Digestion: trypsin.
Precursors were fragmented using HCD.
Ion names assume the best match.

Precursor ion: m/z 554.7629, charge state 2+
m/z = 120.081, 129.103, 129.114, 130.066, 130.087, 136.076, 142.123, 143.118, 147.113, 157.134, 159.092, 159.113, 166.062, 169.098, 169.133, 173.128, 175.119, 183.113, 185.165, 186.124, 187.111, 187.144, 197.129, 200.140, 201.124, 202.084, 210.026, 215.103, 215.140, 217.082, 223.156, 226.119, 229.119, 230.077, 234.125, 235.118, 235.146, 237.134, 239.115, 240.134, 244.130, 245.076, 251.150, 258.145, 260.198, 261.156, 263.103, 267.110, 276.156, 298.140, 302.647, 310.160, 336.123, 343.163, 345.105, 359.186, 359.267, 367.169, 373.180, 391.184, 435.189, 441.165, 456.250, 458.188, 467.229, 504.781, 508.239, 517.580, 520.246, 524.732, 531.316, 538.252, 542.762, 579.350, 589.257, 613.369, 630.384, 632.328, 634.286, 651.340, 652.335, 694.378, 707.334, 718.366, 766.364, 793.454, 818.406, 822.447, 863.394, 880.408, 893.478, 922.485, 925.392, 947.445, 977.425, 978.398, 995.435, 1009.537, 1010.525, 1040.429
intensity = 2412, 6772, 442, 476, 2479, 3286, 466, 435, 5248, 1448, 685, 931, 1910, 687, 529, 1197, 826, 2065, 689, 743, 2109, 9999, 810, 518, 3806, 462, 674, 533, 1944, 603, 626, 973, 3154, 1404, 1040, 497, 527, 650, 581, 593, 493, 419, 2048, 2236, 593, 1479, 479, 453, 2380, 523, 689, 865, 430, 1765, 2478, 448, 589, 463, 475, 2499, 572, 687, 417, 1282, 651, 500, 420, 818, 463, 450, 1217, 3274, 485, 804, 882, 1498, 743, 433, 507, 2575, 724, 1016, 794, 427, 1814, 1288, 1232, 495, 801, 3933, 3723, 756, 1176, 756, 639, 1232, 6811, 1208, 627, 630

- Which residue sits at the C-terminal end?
  K, that is, lysine.

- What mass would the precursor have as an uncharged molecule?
  Result 1107.511 Da; calc: (m/z − 1.00728) × 2.

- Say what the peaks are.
  y1 +K	147.113
y2 +E	276.156
y3 +D	391.184
y4 +F	538.252
y5 +L	651.340
y6 +D	766.364
y7 +N	880.408
y8 +D	995.435
b2 +ID	229.119
b3 +N	343.163
b4 +D	458.188
y1-H2O	129.103
y1-NH3	130.087
y2-H2O	258.145
y4-H2O	520.246
y8-H2O	977.425
b4-NH3	441.165
a2	201.124
internal DND	345.105
F immonium	120.081

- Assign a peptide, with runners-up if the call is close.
  IDNDLFDEK (0.99)
Probably co-isolated: VSEYVGDIVK, 2+, precursor 554.80. Ions: y3 359.267, y5 531.316, y6 630.384, y8 922.485